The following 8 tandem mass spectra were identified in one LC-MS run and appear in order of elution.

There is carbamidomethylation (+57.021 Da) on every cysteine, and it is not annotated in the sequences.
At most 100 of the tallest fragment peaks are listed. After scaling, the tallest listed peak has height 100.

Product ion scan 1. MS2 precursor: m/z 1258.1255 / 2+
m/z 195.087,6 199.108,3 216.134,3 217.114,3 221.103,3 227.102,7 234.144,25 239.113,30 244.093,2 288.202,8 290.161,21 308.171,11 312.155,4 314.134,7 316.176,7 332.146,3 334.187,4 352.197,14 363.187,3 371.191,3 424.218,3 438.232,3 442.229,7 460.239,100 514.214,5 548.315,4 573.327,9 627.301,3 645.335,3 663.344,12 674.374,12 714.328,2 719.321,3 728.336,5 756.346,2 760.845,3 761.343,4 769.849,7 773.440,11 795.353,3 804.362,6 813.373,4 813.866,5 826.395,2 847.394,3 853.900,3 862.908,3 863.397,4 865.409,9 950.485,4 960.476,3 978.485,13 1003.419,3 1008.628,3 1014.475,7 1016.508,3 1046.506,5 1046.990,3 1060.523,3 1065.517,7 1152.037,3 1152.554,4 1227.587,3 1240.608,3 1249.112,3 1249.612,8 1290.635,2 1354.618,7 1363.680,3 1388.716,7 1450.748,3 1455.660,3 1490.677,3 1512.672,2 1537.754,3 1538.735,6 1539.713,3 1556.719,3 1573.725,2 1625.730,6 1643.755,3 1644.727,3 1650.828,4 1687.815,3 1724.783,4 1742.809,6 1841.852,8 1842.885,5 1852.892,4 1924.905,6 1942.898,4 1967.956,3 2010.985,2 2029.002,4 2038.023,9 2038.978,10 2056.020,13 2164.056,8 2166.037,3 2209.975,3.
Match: HTLPVDSDISSSDTTSVVTIPESK (confidence 0.99)
Fragment annotation:
199.108 PE-CO internal
216.134 y(2)-H2O
221.103 b(2)-H2O
227.102 PE internal
234.144 y(2)
239.113 b(2)
312.155 PVD internal
314.134 PES internal
334.187 b(3)-H2O
352.197 b(3)
363.187 y(3)
442.229 y(4)-H2O
460.239 y(4)
514.214 PVDSD internal
548.315 b(5)
573.327 y(5)
627.301 PVDSDI internal
645.335 b(6)-H2O
663.344 b(6)
674.374 y(6)
719.321 b(14)-H2O++
728.336 b(14)++
769.849 b(15)-H2O++
773.440 y(7)
813.373 b(16)-H2O++
847.394 b(8)-H2O
862.908 b(17)-H2O++
865.409 b(8)
960.476 b(9)-H2O
978.485 b(9)
1065.517 b(10)
1152.554 b(11)
1249.112 p-H2O++
1249.612 p-NH3++
1354.618 b(13)
1363.680 y(13)
1450.748 y(14)
1455.660 b(14)
1537.754 y(15)
1556.719 b(15)
1625.730 b(16)-H2O
1643.755 b(16)
1650.828 y(16)
1724.783 b(17)-H2O
1742.809 b(17)
1841.852 b(18)
1852.892 y(18)
1924.905 b(19)-H2O
1942.898 b(19)
1967.956 y(19)
2038.023 b(20)-H2O
2056.020 b(20)
2164.056 y(21)

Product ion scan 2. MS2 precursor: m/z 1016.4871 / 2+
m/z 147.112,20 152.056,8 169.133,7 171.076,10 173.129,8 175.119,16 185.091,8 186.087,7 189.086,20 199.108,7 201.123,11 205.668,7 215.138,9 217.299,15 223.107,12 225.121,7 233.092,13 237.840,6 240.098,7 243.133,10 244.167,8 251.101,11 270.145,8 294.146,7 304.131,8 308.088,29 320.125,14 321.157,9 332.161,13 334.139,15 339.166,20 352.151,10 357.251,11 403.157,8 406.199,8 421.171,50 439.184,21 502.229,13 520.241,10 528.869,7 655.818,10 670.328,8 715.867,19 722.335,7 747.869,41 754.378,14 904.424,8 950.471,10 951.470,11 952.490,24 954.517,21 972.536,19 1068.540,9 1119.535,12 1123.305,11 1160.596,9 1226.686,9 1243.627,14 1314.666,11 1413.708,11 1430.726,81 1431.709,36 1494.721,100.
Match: TSYSVPSNQNSIM[Oxidation]AELFK (confidence 0.90)
Fragment annotation:
147.112 y(1)
171.076 b(2)-H2O
189.086 b(2)
332.161 IM[Oxidation]A internal
334.139 b(3)-H2O
352.151 b(3)
421.171 b(4)-H2O
439.184 b(4)
520.241 b(5)-H2O
655.818 y(11)++
715.867 y(13)-CH4SO++
722.335 b(7)
747.869 y(13)++
754.378 y(6)
1068.540 y(9)
1430.726 y(13)-CH4SO
1494.721 y(13)

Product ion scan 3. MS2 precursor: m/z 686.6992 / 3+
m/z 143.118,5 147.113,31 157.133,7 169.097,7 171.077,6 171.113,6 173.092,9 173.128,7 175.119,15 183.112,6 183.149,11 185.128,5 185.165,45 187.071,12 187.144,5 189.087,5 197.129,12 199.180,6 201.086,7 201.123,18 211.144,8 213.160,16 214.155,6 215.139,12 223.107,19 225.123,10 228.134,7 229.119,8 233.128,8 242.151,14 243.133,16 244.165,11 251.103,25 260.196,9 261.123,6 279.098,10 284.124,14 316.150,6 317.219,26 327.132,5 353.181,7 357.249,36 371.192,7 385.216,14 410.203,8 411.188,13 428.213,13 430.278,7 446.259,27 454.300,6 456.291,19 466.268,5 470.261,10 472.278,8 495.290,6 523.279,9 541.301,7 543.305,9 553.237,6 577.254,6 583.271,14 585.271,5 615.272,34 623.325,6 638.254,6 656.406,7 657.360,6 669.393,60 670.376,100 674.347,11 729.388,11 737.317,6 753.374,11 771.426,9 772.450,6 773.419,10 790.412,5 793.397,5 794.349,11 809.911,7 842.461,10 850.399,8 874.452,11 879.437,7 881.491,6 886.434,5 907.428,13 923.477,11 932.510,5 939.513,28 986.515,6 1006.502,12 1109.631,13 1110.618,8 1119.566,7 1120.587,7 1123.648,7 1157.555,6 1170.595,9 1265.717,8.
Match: VLAENEHGVGLPADIADPLK (confidence 0.99)
Fragment annotation:
147.113 y(1)
185.165 a(2)
213.160 b(2)
260.196 y(2)
284.124 PAD internal
357.249 y(3)
371.192 ADIA internal
428.213 LAEN internal
470.261 y(9)++
472.278 y(4)
543.305 y(5)
583.271 PADIAD internal
656.406 y(6)
771.426 y(7)
793.397 b(7)
842.461 y(8)
850.399 b(8)
879.437 y(17)-NH3++
923.477 y(18)++
939.513 y(9)
1006.502 b(10)
1109.631 y(11)
1119.566 b(11)
1265.717 y(13)

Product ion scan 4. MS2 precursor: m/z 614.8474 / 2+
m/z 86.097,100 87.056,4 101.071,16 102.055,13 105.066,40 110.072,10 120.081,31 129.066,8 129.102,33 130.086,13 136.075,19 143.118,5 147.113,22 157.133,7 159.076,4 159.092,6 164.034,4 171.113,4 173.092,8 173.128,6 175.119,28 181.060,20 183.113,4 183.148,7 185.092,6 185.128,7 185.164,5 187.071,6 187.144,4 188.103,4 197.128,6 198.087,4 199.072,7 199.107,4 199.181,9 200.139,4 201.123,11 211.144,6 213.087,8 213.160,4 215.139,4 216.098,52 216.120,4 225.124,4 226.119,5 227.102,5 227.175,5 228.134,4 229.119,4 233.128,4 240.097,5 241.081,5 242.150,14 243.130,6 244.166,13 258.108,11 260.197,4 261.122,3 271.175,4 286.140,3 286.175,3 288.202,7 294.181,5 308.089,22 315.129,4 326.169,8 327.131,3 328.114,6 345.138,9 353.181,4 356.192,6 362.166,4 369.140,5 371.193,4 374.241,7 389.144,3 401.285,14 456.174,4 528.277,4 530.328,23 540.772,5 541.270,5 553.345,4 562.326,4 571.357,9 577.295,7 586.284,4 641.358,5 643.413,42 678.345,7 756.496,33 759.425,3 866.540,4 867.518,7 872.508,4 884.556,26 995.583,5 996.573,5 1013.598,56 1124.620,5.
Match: SQEQLLEILR (confidence 0.99)
Fragment annotation:
86.097 immonium L/I
101.071 immonium Q
102.055 immonium E
175.119 y(1)
188.103 a(2)
198.087 b(2)-H2O
199.072 b(2)-NH3
199.181 LL-CO internal
216.098 b(2)
227.175 LL internal
240.097 QE-H2O internal
242.150 QL internal
258.108 QE internal
271.175 y(2)-NH3
288.202 y(2)
327.131 b(3)-H2O
328.114 b(3)-NH3
345.138 b(3)
353.181 EQL-H2O internal
371.193 EQL internal
401.285 y(3)
456.174 b(4)-NH3
530.328 y(4)
562.326 y(9)-H2O++
586.284 b(5)
643.413 y(5)
756.496 y(6)
866.540 y(7)-H2O
884.556 y(7)
995.583 y(8)-H2O
996.573 y(8)-NH3
1013.598 y(8)
1124.620 y(9)-NH3

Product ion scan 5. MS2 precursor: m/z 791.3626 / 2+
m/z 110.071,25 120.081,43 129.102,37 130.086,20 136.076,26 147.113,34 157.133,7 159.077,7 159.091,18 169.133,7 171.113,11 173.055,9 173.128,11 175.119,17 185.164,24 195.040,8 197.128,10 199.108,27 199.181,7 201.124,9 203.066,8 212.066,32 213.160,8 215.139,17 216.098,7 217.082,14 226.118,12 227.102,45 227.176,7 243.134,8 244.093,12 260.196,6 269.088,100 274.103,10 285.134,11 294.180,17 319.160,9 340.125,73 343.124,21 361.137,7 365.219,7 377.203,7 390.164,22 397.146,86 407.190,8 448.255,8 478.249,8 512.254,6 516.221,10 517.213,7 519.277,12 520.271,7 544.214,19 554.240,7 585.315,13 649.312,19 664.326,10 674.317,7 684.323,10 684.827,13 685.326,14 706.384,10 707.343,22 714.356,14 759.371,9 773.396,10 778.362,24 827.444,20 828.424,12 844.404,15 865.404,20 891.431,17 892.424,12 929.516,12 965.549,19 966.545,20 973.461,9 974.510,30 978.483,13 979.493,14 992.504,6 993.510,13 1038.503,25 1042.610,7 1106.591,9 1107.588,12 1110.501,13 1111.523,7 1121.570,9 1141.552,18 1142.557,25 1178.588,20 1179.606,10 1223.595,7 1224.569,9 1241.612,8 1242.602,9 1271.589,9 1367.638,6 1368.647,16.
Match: EHGGYFNCLGKDGK (confidence 0.90)
Fragment annotation:
110.071 immonium H
120.081 immonium F
129.102 y(1)-H2O
130.086 y(1)-NH3
136.076 immonium Y
147.113 y(1)
319.160 y(3)
516.221 a(5)
544.214 b(5)
891.431 y(8)
1038.503 y(9)
Likely also present: VLPEYLSNWTTEK (2+), giving b(2) 213.160, y(3) 377.203, y(4) 478.249, y(5) 664.326, y(7) 865.404, y(8) 978.483, y(9) 1141.552, y(11) 1367.638

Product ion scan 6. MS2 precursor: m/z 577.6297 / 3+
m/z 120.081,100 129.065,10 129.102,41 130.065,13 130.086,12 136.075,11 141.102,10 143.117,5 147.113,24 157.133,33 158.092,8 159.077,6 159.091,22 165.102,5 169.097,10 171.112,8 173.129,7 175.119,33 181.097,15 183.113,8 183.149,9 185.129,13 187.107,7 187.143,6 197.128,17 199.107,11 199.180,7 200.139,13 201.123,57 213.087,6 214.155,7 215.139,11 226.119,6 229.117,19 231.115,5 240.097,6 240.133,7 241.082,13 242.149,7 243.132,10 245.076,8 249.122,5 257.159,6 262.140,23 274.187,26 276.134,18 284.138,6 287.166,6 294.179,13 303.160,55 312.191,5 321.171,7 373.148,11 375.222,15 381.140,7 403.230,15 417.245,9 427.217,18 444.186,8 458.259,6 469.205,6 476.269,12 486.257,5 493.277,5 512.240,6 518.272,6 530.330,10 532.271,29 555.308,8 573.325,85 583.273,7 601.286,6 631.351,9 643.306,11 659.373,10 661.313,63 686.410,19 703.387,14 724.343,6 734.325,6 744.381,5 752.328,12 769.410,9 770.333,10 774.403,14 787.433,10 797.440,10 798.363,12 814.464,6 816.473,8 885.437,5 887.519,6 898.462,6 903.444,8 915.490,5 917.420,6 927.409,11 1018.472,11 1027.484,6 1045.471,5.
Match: EKGDGPWFQIPTIDK (confidence 0.99)
Fragment annotation:
120.081 immonium F
129.102 y(1)-H2O
130.086 y(1)-NH3
147.113 y(1)
159.091 immonium W
240.133 b(2)-H2O
262.140 y(2)
287.166 y(5)++
294.179 IPT-H2O internal
312.191 IPT internal
375.222 y(3)
427.217 PTID internal
458.259 y(4)-H2O
469.205 b(5)-H2O
476.269 y(4)
555.308 y(5)-H2O
573.325 y(5)
686.410 y(6)
752.328 b(7)-H2O
770.333 b(7)
797.440 y(7)-NH3
814.464 y(7)
917.420 b(8)
1027.484 b(9)-H2O
1045.471 b(9)

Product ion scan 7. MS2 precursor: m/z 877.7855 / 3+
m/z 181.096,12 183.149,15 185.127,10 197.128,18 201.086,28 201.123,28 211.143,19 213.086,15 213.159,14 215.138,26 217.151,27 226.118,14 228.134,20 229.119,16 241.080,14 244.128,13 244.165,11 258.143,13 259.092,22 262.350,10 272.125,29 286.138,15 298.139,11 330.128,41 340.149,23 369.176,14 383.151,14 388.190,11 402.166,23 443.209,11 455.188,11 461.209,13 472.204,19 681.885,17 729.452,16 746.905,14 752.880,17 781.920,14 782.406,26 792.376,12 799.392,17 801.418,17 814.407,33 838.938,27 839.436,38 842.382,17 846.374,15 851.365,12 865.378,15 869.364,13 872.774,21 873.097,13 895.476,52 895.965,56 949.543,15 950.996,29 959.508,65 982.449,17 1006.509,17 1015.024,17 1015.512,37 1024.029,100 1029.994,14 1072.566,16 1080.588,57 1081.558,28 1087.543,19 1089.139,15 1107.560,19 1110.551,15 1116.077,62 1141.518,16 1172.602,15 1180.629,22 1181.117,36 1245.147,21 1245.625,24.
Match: AAEEALEQINAERQEGYILTLNR (confidence 0.99)
Fragment annotation:
244.128 a(3)
272.125 b(3)
330.128 AEE internal
383.151 b(4)-H2O
472.204 b(5)
681.885 y(11)++
729.452 y(6)
781.920 y(13)++
838.938 y(14)++
839.436 y(14)++ isotope
842.382 b(8)
895.476 y(15)++
949.543 y(8)
950.996 y(16)-NH3++
959.508 y(16)++
1015.024 y(17)-H2O++
1015.512 y(17)-NH3++
1024.029 y(17)++
1080.588 y(18)++
1107.560 y(19)-NH3++
1116.077 y(19)++
1180.629 y(20)++
1245.147 y(21)++

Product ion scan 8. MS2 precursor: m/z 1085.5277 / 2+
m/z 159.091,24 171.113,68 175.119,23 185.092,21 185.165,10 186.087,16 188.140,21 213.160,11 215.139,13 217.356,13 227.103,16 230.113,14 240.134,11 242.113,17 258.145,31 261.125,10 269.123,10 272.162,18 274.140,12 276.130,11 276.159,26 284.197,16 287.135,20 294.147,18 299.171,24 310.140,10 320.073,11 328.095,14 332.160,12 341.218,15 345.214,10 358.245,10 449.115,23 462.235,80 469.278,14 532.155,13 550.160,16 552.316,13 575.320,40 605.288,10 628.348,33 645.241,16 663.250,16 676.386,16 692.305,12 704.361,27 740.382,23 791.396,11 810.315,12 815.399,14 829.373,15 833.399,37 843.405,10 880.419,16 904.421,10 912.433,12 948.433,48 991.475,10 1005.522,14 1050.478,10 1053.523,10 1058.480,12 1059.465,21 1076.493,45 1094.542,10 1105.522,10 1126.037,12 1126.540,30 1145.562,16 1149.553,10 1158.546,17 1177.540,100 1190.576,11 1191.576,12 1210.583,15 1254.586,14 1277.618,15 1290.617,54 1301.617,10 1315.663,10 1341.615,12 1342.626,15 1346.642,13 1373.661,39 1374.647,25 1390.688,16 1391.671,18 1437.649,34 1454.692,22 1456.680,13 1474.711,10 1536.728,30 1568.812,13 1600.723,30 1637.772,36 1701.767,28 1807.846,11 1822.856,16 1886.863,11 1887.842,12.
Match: AVIGQTYM[Oxidation]LTQDEELWEK (confidence 0.99)
Fragment annotation:
159.091 immonium W
171.113 b(2)
185.165 VI-CO internal
186.087 GQ internal
213.160 VI internal
215.139 LT internal
230.113 QT internal
258.145 y(2)-H2O
261.125 M[Oxidation]L internal
269.123 GQT-H2O internal
276.159 y(2)
284.197 b(3)
287.135 GQT internal
299.171 IGQ internal
341.218 b(4)
462.235 y(3)
469.278 b(5)
552.316 b(6)-H2O
575.320 y(4)
704.361 y(5)
815.399 y(6)-H2O
833.399 y(6)
880.419 b(8)
948.433 y(7)
991.475 y(16)-H2O++
1053.523 p-CH4SO++
1058.480 y(8)-H2O
1059.465 y(8)-NH3
1076.493 y(8)
1094.542 b(10)
1177.540 y(9)
1290.617 y(10)
1373.661 y(11)-CH4SO
1437.649 y(11)
1536.728 y(12)-CH4SO
1600.723 y(12)
1637.772 y(13)-CH4SO
1701.767 y(13)
1822.856 y(15)-CH4SO
1886.863 y(15)

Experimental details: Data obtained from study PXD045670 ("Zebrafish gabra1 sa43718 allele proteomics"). Sample source (organism): Danio rerio. TCA precipitation, PreOmics iST tryptic digestion, C18 nanoLC (180 min gradient), Q Exactive Plus DDA top10 positive mode, label-free spectral counts. The digestion used trypsin.